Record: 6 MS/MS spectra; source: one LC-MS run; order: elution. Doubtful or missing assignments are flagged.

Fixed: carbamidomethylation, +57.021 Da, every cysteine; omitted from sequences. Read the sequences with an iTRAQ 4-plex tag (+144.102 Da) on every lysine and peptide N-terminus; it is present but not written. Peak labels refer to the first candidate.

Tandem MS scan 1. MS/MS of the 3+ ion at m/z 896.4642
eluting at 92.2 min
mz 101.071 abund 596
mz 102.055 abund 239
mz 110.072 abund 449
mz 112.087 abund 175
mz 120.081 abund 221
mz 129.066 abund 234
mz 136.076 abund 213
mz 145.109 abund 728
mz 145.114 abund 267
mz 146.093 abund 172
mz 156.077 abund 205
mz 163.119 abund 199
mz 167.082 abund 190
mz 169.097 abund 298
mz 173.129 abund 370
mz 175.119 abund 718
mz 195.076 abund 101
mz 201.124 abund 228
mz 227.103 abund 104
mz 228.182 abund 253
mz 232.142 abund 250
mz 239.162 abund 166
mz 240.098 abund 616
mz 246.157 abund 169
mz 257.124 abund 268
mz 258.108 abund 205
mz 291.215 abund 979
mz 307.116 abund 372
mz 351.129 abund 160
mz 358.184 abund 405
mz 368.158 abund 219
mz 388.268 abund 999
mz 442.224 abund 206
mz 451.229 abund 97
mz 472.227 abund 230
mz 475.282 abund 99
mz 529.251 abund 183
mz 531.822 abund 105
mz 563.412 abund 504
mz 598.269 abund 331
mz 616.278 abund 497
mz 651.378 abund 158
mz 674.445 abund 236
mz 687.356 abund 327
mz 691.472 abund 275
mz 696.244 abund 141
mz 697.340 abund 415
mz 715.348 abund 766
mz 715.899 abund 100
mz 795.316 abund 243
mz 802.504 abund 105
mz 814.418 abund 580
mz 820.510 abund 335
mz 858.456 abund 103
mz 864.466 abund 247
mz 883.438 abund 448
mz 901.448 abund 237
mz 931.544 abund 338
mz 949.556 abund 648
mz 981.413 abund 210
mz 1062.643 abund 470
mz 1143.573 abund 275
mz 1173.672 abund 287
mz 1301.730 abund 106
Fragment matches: 291.215 -> y1+ +K; 563.412 -> y2+ +K; 691.472 -> y3+ +Q; 820.510 -> y4+ +E; 949.556 -> y5+ +E; 475.282 -> y5++; 1062.643 -> y6+ +I; 531.822 -> y6++; 232.142 -> b1+ +S; 674.445 -> y3-NH3+; 802.504 -> y4-H2O+; 931.544 -> y5-H2O+; 1173.672 -> y7-NH3+; 1301.730 -> y8-NH3+; 358.184 -> b3-H3PO4+; 472.227 -> b4-H3PO4+; 529.251 -> b5-H3PO4+; 616.278 -> b6-H3PO4+; 696.244 -> b6-H2O+; 715.348 -> b7-H3PO4+; 795.316 -> b7-H2O+; 814.418 -> b8-H3PO4+; 901.448 -> b9-H3PO4+; 981.413 -> b9-H2O+; 1143.573 -> b11-H3PO4+; 173.129 -> internal SL-CO; 201.124 -> internal SL; 240.098 -> internal EQ-H2O; 257.124 -> internal QQ; 258.108 -> internal EQ; 101.071 -> immonium Q; 102.055 -> immonium E; 145.109 -> intact tag
Candidate: SGS[Phospho]NGSVVSLEQQQIEEQKK (probable, 95%)

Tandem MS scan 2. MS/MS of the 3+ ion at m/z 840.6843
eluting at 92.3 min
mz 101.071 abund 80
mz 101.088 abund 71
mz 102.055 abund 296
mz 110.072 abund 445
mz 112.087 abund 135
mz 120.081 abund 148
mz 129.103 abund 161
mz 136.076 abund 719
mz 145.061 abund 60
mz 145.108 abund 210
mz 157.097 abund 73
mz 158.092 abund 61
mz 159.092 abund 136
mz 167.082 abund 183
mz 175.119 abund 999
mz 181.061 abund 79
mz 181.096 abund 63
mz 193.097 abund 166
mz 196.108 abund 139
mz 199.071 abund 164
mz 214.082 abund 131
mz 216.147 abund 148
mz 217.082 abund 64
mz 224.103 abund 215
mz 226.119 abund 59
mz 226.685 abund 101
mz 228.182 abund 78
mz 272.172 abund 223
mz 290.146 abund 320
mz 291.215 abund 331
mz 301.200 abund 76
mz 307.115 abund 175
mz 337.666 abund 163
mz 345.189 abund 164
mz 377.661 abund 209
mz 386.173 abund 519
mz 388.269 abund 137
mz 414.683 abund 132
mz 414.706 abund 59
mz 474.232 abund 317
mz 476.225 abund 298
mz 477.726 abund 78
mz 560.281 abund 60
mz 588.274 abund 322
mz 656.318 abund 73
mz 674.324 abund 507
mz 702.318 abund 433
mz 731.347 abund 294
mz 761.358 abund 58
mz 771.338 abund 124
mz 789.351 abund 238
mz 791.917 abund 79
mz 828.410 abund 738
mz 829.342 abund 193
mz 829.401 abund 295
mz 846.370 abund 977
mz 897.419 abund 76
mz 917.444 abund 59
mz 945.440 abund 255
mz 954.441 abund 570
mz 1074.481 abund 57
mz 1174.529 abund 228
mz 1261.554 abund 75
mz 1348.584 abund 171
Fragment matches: 175.119 -> y1+ +R; 290.146 -> y2+ +D; 476.225 -> y3+ +W; 674.324 -> y5+ +PT; 337.666 -> y5++; 731.347 -> y6+ +G; 414.706 -> y7++ +P; 216.147 -> b1+ +A; 345.189 -> b2+ +E; 474.232 -> b3+ +E; 588.274 -> b4+ +N; 702.318 -> b5+ +N; 789.351 -> b6+ +S; 846.370 -> b7+ +G; 945.440 -> b8+ +V; 1074.481 -> b9+ +E; 158.092 -> y1-NH3+; 656.318 -> y5-H2O+; 897.419 -> y8-H3PO4+; 954.441 -> y9-H3PO4+; 477.726 -> y9-H3PO4++; 1174.529 -> y11-H3PO4+; 1261.554 -> y12-H3PO4+; 1348.584 -> y13-H3PO4+; 771.338 -> b6-H2O+; 829.342 -> b7-NH3+; 560.281 -> a4+; 761.358 -> a6+; 917.444 -> a8+; 129.103 -> internal GV-CO; 145.061 -> internal SG; 157.097 -> internal GV; 199.071 -> internal ES-H2O; 217.082 -> internal ES; 102.055 -> immonium E; 112.087 -> immonium R-NH3; 136.076 -> immonium Y; 159.092 -> immonium W; 145.108 -> intact tag
Candidate: AEENNSGVESSGYGS[Phospho]PGPTWDR (confident, 99%)

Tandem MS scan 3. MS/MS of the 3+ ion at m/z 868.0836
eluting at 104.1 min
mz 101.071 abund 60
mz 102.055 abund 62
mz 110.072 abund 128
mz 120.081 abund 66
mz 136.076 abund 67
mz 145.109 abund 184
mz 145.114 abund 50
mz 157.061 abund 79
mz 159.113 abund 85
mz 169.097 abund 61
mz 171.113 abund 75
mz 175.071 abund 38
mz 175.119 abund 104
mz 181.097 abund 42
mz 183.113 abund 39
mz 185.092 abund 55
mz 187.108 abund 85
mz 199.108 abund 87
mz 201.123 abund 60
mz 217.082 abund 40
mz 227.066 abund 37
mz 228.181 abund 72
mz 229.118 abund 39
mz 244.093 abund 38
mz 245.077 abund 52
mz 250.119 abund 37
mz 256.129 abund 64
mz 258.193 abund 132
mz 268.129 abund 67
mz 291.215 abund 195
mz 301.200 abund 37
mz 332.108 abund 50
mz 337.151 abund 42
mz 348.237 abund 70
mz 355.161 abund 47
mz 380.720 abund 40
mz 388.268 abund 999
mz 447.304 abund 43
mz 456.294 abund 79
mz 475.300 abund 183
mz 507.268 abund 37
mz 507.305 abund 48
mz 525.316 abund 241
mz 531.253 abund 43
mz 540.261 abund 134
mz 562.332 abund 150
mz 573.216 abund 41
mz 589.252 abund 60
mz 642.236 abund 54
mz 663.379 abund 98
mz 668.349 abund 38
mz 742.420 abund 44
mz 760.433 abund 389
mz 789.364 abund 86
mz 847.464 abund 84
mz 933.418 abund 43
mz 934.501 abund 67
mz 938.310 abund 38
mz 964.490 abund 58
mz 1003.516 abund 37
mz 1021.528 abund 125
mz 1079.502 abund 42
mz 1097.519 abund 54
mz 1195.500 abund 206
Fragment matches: 291.215 -> y1+ +K; 388.268 -> y2+ +P; 475.300 -> y3+ +S; 562.332 -> y4+ +S; 663.379 -> y5+ +T; 760.433 -> y6+ +P; 380.720 -> y6++; 847.464 -> y7+ +S; 934.501 -> y8+ +S; 1021.528 -> y9+ +S; 258.193 -> b1+ +L; 456.294 -> b3+ +PT; 1195.500 -> b10+; 742.420 -> y6-H2O+; 1003.516 -> y9-H2O+; 525.316 -> b4-H3PO4+; 789.364 -> b6-H2O+; 933.418 -> b8-H2O+; 1097.519 -> b10-H3PO4+; 157.061 -> internal SS-H2O; 159.113 -> internal SV-CO; 169.097 -> internal SV-H2O; 171.113 -> internal PT-CO; 175.071 -> internal SS; 181.097 -> internal PT-H2O; 183.113 -> internal LS-H2O; 185.092 -> internal PS; 187.108 -> internal SV; 199.108 -> internal PT; 201.123 -> internal LS; 217.082 -> internal SE; 227.066 -> internal ED-H2O; 229.118 -> internal DL; 245.077 -> internal ED; 332.108 -> internal SED; 573.216 -> internal PSGSED; 102.055 -> immonium E; 145.109 -> intact tag
Candidate: LPTS[Phospho]PSGSEDLSSVSSSPTSSPK (probable, 95%)

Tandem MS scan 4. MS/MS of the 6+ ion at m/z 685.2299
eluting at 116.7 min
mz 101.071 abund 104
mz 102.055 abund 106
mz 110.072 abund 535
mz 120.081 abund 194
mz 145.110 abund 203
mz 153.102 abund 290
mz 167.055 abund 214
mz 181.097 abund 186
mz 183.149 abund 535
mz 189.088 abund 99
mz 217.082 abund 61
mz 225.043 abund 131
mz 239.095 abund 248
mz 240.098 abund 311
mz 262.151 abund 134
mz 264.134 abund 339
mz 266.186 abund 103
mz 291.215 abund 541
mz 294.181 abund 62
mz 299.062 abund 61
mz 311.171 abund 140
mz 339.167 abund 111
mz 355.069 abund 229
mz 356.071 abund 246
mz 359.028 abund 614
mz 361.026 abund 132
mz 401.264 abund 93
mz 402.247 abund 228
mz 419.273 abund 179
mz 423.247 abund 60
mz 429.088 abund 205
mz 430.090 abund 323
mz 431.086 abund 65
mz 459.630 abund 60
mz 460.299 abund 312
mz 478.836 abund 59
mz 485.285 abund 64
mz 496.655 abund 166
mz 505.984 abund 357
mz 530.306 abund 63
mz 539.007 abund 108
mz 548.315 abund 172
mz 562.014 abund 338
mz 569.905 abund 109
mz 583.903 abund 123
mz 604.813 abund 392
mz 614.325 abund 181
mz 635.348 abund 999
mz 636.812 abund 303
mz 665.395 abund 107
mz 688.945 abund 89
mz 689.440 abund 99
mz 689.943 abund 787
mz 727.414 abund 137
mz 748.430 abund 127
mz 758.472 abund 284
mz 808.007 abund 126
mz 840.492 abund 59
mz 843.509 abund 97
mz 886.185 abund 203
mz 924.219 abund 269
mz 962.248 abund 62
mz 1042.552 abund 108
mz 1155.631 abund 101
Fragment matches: 291.215 -> y1+ +K; 419.273 -> y2+ +Q; 548.315 -> y3+ +E; 635.348 -> y4+ +S; 748.430 -> y5+ +I; 423.247 -> y6++ +P; 478.836 -> b5++; 583.903 -> b7++ +PL; 689.943 -> b9++ +PD; 460.299 -> b9+++; 758.472 -> b10++ +H; 505.984 -> b10+++; 808.007 -> b11++ +V; 539.007 -> b11+++; 886.185 -> b19+++; 401.264 -> y2-H2O+; 402.247 -> y2-NH3+; 530.306 -> y3-H2O+; 485.285 -> internal PKD; 614.325 -> internal EPKD; 727.414 -> internal PKDEI; 840.492 -> internal PKDEIL; 101.071 -> immonium Q; 102.055 -> immonium E; 110.072 -> immonium H; 145.110 -> intact tag
Candidate: IGPKKPLPDHVSIVEPKDEILPTT[Phospho]PISEQK (possible, 60%) or IGPKKPLPDHVS[Phospho]IVEPKDEILPTTPISEQK (unlikely, 15%) or IGPKKPLPDHVSIVEPKDEILPT[Phospho]TPISEQK (unlikely, 15%)
Too few site-determining ions to place the modification firmly.

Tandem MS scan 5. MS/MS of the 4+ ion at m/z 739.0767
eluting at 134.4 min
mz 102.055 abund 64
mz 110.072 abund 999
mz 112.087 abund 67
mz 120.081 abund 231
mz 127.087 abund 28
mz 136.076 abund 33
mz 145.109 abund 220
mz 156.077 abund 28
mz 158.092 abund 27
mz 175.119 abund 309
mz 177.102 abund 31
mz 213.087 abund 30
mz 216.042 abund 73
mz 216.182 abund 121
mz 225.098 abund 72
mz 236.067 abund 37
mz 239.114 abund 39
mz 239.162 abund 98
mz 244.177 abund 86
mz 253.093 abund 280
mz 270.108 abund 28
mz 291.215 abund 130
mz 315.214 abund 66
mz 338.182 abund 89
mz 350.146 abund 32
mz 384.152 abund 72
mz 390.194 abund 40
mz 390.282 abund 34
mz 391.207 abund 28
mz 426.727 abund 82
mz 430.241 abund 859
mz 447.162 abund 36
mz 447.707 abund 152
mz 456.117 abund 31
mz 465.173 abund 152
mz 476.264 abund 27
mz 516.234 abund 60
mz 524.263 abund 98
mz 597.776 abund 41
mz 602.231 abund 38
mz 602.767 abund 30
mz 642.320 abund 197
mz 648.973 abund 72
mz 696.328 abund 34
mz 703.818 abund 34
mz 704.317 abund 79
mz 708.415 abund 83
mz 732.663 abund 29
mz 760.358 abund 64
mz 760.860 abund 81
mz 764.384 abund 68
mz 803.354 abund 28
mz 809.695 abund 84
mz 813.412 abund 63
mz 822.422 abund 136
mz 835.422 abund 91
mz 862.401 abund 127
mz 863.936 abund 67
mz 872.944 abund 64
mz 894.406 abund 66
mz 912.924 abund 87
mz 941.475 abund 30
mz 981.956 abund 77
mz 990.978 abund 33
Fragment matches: 175.119 -> y1+ +R; 338.182 -> y2+ +Y; 524.263 -> y3+ +W; 391.207 -> y5++ +TR; 426.727 -> y6++ +A; 476.264 -> y7++ +V; 597.776 -> y8++ +Y[Phospho]; 244.177 -> b1+ +V; 315.214 -> b2+ +A; 430.241 -> b3+ +D; 642.320 -> b5+ +PD; 390.194 -> b6++ +H; 894.406 -> b7+ +D; 447.707 -> b7++; 516.234 -> b8++ +H; 158.092 -> y1-NH3+; 764.384 -> y5-NH3+; 835.422 -> y6-NH3+; 703.818 -> y10-H3PO4++; 760.358 -> y11-H3PO4++; 862.401 -> y13-H3PO4++; 912.924 -> y14-H3PO4++; 216.182 -> a1+; 213.087 -> internal DP; 225.098 -> internal DH-CO; 239.114 -> internal HT; 253.093 -> internal DH; 350.146 -> internal PDH; 465.173 -> internal DPDH; 602.231 -> internal PDHDH; 102.055 -> immonium E; 110.072 -> immonium H; 112.087 -> immonium R-NH3; 120.081 -> immonium F; 136.076 -> immonium Y; 216.042 -> immonium Y(ph); 145.109 -> intact tag; 760.860 -> y11-H3PO4++ isotope
Candidate: VADPDHDHTGFLT[Phospho]EY[Phospho]VATRWYR (confident, 98%)

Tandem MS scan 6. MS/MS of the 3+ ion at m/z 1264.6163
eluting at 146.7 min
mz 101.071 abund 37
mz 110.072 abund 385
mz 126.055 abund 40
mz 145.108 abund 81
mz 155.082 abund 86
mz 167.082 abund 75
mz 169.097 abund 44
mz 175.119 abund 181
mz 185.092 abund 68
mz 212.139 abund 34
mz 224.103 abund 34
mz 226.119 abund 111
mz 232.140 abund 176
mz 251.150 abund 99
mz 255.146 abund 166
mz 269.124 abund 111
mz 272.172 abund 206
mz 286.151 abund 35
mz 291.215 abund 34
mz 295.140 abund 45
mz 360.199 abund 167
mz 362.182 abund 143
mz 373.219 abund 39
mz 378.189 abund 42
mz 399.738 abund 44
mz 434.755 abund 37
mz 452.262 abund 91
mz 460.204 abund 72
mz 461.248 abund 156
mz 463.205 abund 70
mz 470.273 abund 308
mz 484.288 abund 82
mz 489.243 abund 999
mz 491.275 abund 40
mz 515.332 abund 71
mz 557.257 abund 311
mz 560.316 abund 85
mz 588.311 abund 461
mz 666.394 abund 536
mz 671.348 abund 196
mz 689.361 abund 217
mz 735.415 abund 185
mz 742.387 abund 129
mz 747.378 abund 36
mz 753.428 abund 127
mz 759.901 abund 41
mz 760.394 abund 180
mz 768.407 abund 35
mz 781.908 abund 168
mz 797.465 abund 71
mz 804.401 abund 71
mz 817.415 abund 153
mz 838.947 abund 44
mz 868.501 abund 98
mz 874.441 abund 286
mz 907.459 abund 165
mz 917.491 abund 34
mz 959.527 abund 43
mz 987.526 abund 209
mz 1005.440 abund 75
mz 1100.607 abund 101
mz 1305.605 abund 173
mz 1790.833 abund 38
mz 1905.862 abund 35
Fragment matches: 175.119 -> y1+ +R; 272.172 -> y2+ +P; 373.219 -> y3+ +T; 470.273 -> y4+ +P; 666.394 -> y6+ +PV; 1005.440 -> y9+ +GDS[Phospho]; 232.140 -> b1+ +S; 360.199 -> b2+ +Q; 489.243 -> b3+ +E; 588.311 -> b4+ +V; 689.361 -> b5+ +T; 760.394 -> b6+ +A; 817.415 -> b7+ +G; 874.441 -> b8+ +G; 987.526 -> b9+ +I; 1100.607 -> b10+ +L; 781.908 -> b15++; 255.146 -> y2-NH3+; 452.262 -> y4-H2O+; 735.415 -> y7-H3PO4+; 907.459 -> y9-H3PO4+; 1305.605 -> y13-H3PO4+; 671.348 -> b5-H2O+; 742.387 -> b6-H2O+; 461.248 -> a3+; 560.316 -> a4+; 959.527 -> a9+; 155.082 -> internal GP; 167.082 -> internal SP-H2O; 185.092 -> internal SP; 251.150 -> internal HL; 269.124 -> internal PGN; 101.071 -> immonium Q; 110.072 -> immonium H; 145.108 -> intact tag
Candidate: SQEVTAGGILGPGNHLLDSPSLTPGEDGDS[Phospho]PVPTPR (confident, 99%)

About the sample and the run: organism=Mus musculus. Experimental condition: material: primary astrocytes; extract: singly phosphorylated peptides; fraction: 2. Protease: trypsin. The instrument in this experiment was Q Exactive.